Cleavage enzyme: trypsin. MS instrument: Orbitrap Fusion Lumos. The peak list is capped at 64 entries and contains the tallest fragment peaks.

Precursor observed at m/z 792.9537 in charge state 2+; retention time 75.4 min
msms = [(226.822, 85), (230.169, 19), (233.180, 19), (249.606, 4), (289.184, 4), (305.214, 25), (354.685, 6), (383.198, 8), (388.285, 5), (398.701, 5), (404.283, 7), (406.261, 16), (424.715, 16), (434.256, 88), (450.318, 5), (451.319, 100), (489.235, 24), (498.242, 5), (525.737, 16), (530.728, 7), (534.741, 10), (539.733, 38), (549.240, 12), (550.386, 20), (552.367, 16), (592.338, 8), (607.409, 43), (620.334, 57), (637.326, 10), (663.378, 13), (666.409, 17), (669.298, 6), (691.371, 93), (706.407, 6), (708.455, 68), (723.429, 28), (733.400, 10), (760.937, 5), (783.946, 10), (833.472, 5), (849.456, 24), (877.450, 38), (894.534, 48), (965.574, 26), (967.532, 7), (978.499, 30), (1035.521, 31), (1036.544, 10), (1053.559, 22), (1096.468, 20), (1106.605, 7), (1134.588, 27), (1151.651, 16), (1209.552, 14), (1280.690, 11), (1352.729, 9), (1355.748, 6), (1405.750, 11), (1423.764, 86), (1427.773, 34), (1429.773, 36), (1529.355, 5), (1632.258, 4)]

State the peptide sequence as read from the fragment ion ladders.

The neutral mass is 1583.893 Da for the 2+ precursor at m/z 792.9537.

Beginning at water plus a proton (19.018), read the y ions from the C-terminus:
y1 451.319: +432.301 = K(+304.21)
y2 550.386: +99.067 = V
y3 607.409: +57.023 = G
y4 708.455: +101.046 = T
y5 894.534: +186.079 = W
y6 965.574: +71.040 = A
y7 1151.651: +186.077 = W
The whole peptide (MH+) lies 433.25 above the last y ion, matching E with the terminal +304.21

b ladder, starting at 1.007 for a proton, read from the N-terminus:
b1 434.256: +433.249 = E with the terminal +304.21
b2 620.334: +186.078 = W
b3 691.371: +71.037 = A
b4 877.450: +186.079 = W
b5 978.499: +101.049 = T
b6 1035.521: +57.022 = G
b7 1134.588: +99.067 = V
Gap between the last b ion and the whole peptide (MH+, less water): 432.30 = K(+304.21)

The peptide that matches is [TMTpro]-EWAWTGVK[TMTpro], with a calculated mass of 1583.896 Da.

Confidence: 0.99
Marked peaks:
- y1, 451.319
- b3, 691.371
- b1, 434.256
- y4, 708.455
- b2, 620.334
- y5, 894.534
- y3, 607.409
- b4, 877.450
- b6, 1035.521
- b5, 978.499
- b7, 1134.588
- y6, 965.574
- whole tag, 305.214
- a4, 849.456
- y2, 550.386
- y7, 1151.651
- a1, 406.261
- a3, 663.378
- p-H2O++, 783.946
- a2, 592.338